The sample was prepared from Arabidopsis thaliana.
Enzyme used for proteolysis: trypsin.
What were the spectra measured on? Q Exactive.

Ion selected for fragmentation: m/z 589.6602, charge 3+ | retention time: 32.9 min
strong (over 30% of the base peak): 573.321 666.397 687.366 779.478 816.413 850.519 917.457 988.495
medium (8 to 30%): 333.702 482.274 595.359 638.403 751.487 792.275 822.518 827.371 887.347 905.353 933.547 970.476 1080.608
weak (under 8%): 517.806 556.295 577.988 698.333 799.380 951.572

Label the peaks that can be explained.
666.397 → b6
573.321 → y5
779.478 → b7
687.366 → y6
917.457 → y8
850.519 → b8
816.413 → y7
988.495 → y9
595.359 → b5
751.487 → a7
482.274 → b4
933.547 → b9-H2O
1080.608 → b10
333.702 → b6++
638.403 → a6
970.476 → y9-H2O
951.572 → b9
556.295 → y5-NH3
799.380 → y7-NH3

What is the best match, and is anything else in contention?
RPEVIAIATENPMAVR
Est. probability: 0.99